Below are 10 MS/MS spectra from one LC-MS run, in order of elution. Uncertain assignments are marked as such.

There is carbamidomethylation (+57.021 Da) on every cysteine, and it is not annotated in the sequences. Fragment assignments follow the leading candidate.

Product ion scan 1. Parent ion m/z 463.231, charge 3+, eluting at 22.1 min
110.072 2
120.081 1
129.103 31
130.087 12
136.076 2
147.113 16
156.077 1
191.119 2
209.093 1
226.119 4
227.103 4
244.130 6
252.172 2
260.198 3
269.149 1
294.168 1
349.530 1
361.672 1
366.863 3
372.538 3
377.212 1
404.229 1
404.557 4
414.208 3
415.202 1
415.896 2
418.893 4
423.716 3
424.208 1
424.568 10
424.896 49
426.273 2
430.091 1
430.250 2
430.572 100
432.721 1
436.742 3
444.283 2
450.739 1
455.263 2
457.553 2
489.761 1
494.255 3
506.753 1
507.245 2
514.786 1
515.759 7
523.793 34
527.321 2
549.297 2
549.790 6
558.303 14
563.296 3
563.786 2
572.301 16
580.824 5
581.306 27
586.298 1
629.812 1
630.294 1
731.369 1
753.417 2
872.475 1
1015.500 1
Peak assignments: y1 at 147.11, y2 at 260.20, y4 at 444.28, y10(2+) at 630.29, b2 at 244.13, b4(2+) at 269.15, y1-H2O at 129.10, y1-NH3 at 130.09, y4-H2O at 426.27, y5-H3PO4 at 527.32, y7-H3PO4 at 753.42, y7-H3PO4(2+) at 377.21, y8-H3PO4(2+) at 455.26, y9-H3PO4(2+) at 523.79, y10-H3PO4(2+) at 581.31, b2-H2O at 226.12, b2-NH3 at 227.10, b7-H3PO4(2+) at 423.72, b9-H3PO4(2+) at 515.76, b10-H3PO4(2+) at 572.30, prec-H3PO4(3+) at 430.57, prec-NH3(3+) at 457.55, int. HR at 294.17, imm(H) at 110.07
First choice: KDHRPET(ph)PSIK
Match confidence: firm

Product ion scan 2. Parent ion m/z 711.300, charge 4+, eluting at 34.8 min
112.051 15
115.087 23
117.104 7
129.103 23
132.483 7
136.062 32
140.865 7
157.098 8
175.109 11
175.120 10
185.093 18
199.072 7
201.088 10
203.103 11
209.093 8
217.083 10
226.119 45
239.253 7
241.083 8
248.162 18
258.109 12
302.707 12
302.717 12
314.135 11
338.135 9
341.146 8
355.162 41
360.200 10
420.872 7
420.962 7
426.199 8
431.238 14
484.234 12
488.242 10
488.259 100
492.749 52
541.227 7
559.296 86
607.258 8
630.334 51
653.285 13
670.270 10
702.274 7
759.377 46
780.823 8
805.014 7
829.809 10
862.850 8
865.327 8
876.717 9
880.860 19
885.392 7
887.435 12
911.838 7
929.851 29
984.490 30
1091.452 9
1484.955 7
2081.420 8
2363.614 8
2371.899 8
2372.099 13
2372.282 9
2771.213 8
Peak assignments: y1 at 175.12, y3 at 360.20, y4 at 431.24, y5 at 488.26, y6 at 559.30, y7 at 630.33, y8 at 759.38, y9 at 887.44, y10 at 984.49, y10(2+) at 492.75, b2 at 203.10, b15(2+) at 829.81, b16(2+) at 865.33, b17(2+) at 929.85, y10-NH3(2+) at 484.23, b2-H2O at 185.09, b3-H2O at 314.14, b11-H3PO4 at 1091.45, b15-H3PO4(2+) at 780.82, b17-H3PO4(2+) at 880.86, a2 at 175.11, int. ES-H2O at 199.07, int. EA at 201.09, int. ES at 217.08, int. PQ at 226.12, int. QE at 258.11, int. PDQ at 341.15, int. EPQ at 355.16, int. AEPQ at 426.20, int. PDQEA at 541.23, int. PDQEAE at 670.27
First choice: TTESGS(ph)DSESKPDQEAEPQEAAGAQGR
Match confidence: speculative
Alternative assignments: TTESGSDS(ph)ESKPDQEAEPQEAAGAQGR (speculative); TTESGSDSES(ph)KPDQEAEPQEAAGAQGR (speculative); TTES(ph)GSDSESKPDQEAEPQEAAGAQGR (speculative)
The doubt is over which residue is modified.

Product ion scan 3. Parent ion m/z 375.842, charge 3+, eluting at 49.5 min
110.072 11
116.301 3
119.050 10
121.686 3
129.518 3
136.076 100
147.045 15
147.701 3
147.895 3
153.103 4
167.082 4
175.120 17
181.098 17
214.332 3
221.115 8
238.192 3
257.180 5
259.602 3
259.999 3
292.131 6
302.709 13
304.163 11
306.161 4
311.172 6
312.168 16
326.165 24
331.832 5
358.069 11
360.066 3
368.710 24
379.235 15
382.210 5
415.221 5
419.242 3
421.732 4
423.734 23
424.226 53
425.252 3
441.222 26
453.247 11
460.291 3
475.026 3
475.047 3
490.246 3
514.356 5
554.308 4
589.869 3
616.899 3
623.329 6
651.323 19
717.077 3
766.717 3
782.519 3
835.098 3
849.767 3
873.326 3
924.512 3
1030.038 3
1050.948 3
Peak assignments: y1 at 175.12, y2 at 304.16, y3 at 441.22, y3(2+) at 221.12, y4 at 554.31, b2 at 292.13, y5-H3PO4 at 623.33, y5-H3PO4(2+) at 312.17, y6-H3PO4(2+) at 368.71, imm(H) at 110.07, imm(Y) at 136.08
First choice: YQLS(ph)IHER
Match confidence: firm

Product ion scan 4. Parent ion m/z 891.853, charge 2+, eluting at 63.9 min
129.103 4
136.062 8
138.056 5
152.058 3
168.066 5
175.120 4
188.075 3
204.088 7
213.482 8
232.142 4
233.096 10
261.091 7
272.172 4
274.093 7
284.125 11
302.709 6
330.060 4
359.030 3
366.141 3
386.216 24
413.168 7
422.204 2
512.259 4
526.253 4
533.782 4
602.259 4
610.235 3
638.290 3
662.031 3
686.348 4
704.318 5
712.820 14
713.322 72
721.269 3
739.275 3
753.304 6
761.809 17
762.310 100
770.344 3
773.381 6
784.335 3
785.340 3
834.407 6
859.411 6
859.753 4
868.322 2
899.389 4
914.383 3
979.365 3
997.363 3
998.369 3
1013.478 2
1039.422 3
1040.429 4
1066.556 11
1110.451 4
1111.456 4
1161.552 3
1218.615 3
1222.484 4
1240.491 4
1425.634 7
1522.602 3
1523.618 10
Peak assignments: y1 at 175.12, y2 at 232.14, y4 at 386.22, y6 at 610.24, y7 at 739.28, y8 at 868.32, y9 at 997.36, y10 at 1110.45, y14 at 1522.60, y14(2+) at 761.81, b2 at 261.09, y6-H3PO4 at 512.26, y7-H2O at 721.27, y8-H3PO4 at 770.34, y9-H3PO4 at 899.39, y14-H3PO4(2+) at 712.82, a2 at 233.10, int. EPG at 284.13, int. EPGE at 413.17, int. PGEEL at 526.25, y10+i at 1111.46
First choice: MEPGEELEEEGS(ph)PGGR
Match confidence: firm

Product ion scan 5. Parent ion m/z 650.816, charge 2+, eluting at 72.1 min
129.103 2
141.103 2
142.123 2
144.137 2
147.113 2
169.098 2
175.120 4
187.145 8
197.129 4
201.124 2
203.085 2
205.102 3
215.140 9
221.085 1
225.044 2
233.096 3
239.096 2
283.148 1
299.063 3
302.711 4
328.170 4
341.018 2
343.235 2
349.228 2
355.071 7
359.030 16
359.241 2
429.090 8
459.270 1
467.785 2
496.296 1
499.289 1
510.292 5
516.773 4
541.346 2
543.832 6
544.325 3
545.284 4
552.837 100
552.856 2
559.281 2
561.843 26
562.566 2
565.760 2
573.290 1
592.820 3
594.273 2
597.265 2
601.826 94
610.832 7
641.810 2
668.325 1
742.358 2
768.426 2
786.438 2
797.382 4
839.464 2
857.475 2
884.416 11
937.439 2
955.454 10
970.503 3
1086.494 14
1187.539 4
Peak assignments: y1 at 147.11, y3 at 343.24, y5 at 597.27, y7 at 797.38, y8 at 884.42, y9 at 955.45, y10 at 1086.49, y11 at 1187.54, y11(2+) at 594.27, b2 at 215.14, y1-H2O at 129.10, y5-H3PO4 at 499.29, y8-H3PO4 at 786.44, y9-H3PO4 at 857.48, y9-H2O at 937.44, y11-H3PO4(2+) at 545.28, b2-H2O at 197.13, b3-H2O at 328.17, a2 at 187.15, prec-H3PO4(2+) at 601.83, prec-H2O(2+) at 641.81, int. SL at 201.12, int. MA at 203.09, int. TM-CO at 205.10, int. TM at 233.10
First choice: ITMASSLSS(ph)PVK
Match confidence: fair
Alternative assignments: ITMASSLS(ph)SPVK (speculative)
The doubt is over which residue is modified.

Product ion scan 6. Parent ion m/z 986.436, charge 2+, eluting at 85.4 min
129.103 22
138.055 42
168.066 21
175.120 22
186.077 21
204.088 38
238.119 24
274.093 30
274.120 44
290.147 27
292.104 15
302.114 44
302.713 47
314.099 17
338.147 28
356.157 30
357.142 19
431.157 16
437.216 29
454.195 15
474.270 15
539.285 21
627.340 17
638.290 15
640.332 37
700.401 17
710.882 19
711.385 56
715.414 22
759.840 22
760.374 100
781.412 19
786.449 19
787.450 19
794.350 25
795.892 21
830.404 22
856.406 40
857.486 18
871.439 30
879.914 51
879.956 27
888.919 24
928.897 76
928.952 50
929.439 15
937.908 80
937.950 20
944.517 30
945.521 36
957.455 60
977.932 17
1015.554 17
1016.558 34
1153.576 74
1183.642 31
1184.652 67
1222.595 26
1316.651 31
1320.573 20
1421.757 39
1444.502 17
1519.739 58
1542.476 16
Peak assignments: y5 at 474.27, y8 at 715.41, y9 at 786.45, y10 at 857.49, y11 at 944.52, y12 at 1015.55, y14 at 1183.64, y1-H2O at 129.10, y17-H3PO4(2+) at 710.88, b4-H3PO4 at 356.16, prec-NH3(2+) at 977.93, y9+i at 787.45, y11+i at 945.52
First choice: QSS(ph)APAS(ph)PAASAAGLAGQAAK
Match confidence: tentative
Alternative assignments: QS(ph)SAPAS(ph)PAASAAGLAGQAAK (speculative)
The doubt is over which residue is modified.

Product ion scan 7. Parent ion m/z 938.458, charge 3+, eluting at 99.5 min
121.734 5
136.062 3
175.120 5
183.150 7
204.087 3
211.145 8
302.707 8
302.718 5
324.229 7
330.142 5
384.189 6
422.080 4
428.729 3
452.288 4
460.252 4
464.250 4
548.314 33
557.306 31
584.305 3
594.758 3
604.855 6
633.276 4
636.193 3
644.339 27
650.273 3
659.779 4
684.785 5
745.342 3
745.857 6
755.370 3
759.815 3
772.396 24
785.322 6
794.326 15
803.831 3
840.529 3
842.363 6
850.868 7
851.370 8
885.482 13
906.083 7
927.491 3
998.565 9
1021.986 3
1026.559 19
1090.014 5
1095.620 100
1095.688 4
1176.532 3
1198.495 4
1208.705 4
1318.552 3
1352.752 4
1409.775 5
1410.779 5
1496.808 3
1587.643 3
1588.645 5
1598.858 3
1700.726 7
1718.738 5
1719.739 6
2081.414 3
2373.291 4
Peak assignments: y1 at 175.12, y4 at 460.25, y5 at 557.31, y6 at 644.34, y7 at 772.40, y8 at 885.48, y9 at 998.57, y10 at 1095.62, y10(2+) at 548.31, y11 at 1208.71, y11(2+) at 604.86, y13 at 1352.75, y14 at 1409.78, y15 at 1496.81, b3 at 330.14, b15(2+) at 759.82, b17 at 1718.74, y7-NH3 at 755.37, b6-H3PO4 at 633.28, b11-H2O at 1198.50, b12-H2O(2+) at 650.27, b16-H2O at 1587.64, b16-NH3 at 1588.65, b16-H2O(2+) at 794.33, b17-H2O at 1700.73, b17-H2O(2+) at 850.87, int. LP-CO at 183.15, int. LP at 211.15, int. LPL at 324.23, int. PLLQ at 452.29, b17-H2O(2+)+i at 851.37, y14+i at 1410.78, b17+i at 1719.74
First choice: NSQPHS(ph)PTSSLTSGGSLPLLQSPPSTR
Match confidence: fair
Alternative assignments: NSQPHSPTS(ph)SLTSGGSLPLLQSPPSTR (speculative); NSQPHSPT(ph)SSLTSGGSLPLLQSPPSTR (speculative)
The doubt is over which residue is modified.

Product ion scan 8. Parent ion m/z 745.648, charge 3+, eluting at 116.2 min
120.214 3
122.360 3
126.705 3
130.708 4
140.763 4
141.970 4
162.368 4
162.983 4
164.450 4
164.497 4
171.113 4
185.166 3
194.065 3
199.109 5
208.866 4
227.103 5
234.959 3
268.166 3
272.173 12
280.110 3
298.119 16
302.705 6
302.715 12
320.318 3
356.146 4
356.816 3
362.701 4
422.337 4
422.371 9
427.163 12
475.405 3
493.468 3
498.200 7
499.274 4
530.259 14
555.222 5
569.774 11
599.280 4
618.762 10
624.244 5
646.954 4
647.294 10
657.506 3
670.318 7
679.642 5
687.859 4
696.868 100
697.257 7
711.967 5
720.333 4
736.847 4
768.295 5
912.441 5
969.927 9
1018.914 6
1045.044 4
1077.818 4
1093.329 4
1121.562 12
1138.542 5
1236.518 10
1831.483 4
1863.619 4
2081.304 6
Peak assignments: y4 at 530.26, y5 at 697.26, y6 at 768.30, y10 at 1236.52, y10(2+) at 618.76, b2 at 298.12, b3 at 427.16, b4 at 498.20, b5 at 555.22, y5-H3PO4 at 599.28, y6-H3PO4 at 670.32, y8-H3PO4 at 912.44, y10-H3PO4 at 1138.54, y10-H3PO4(2+) at 569.77, b2-H2O at 280.11, b6-H2O at 624.24, int. PEE at 356.15
First choice: (pyro)-QWEAGSAGAASPEELAS(ph)PEER
Match confidence: good

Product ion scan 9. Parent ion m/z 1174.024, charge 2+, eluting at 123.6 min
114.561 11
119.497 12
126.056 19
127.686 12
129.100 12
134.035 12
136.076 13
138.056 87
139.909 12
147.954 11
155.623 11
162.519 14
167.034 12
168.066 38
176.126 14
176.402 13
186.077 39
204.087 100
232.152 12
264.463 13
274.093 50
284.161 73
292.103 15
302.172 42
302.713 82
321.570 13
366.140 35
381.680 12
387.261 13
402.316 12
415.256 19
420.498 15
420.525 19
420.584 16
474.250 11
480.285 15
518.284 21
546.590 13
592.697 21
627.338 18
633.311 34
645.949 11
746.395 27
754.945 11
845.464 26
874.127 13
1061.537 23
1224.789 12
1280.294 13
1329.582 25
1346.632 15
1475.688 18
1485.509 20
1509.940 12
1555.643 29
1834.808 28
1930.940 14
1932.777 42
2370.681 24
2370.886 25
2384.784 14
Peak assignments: y4 at 518.28, y5 at 633.31, y6 at 746.40, y7 at 845.46, y9 at 1061.54, y11 at 1329.58, y16 at 1932.78, b3 at 302.17, b4 at 415.26, y12-H3PO4 at 1346.63, y13-H3PO4 at 1475.69, y13-H2O at 1555.64, y16-H3PO4 at 1834.81, b3-H2O at 284.16, b6-H2O at 627.34, a4 at 387.26
First choice: TSLITEEEDS(ph)TSEVLDEELK
Match confidence: fair
Alternative assignments: TSLITEEEDST(ph)SEVLDEELK (speculative)
The doubt is over which residue is modified.

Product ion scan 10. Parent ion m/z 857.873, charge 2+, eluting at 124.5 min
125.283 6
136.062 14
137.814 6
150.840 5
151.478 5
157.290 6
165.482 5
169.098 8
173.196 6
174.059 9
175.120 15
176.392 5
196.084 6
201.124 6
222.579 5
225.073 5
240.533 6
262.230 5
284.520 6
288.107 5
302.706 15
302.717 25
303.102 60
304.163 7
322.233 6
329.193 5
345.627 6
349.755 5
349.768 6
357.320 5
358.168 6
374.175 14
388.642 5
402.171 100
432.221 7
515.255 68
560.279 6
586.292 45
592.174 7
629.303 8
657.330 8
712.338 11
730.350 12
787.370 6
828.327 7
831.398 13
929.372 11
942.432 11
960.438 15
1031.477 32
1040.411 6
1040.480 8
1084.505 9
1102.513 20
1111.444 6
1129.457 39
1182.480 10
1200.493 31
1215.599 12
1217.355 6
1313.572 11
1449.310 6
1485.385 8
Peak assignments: y1 at 175.12, y2 at 304.16, y3 at 432.22, y4 at 560.28, y6 at 828.33, y7 at 929.37, y9 at 1129.46, y10 at 1200.49, y11 at 1313.57, b1 at 174.06, b2 at 303.10, b3 at 402.17, b4 at 515.26, b5 at 586.29, b6 at 657.33, y5-H3PO4 at 629.30, y6-H3PO4 at 730.35, y7-H3PO4 at 831.40, y8-H3PO4 at 960.44, y8-H2O at 1040.41, y9-H3PO4 at 1031.48, y9-H2O at 1111.44, y10-H3PO4 at 1102.51, y10-H2O at 1182.48, y11-H3PO4 at 1215.60, a3 at 374.18
First choice: (ac)-MEVLAAETTS(ph)QQER
Match confidence: good
Alternative assignments: (ac)-MEVLAAETT(ph)SQQER (speculative)
The doubt is over which residue is modified.

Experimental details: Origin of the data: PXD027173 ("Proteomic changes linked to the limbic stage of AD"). Sample source (organism): Homo sapiens. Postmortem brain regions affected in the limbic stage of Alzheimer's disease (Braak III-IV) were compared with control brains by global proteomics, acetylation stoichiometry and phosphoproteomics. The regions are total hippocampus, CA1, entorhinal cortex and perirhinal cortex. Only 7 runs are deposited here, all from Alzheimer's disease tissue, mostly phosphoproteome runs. Recorded for this sample: material: brain tissue, perirhinal cortex; clinical group: Alzheimer's disease (Braak stage III-IV); extract: Fe(III)-IMAC phosphopeptide enrichment. Protein cleavage by trypsin. Mass spectrometer Q Exactive HF, fragmentation HCD.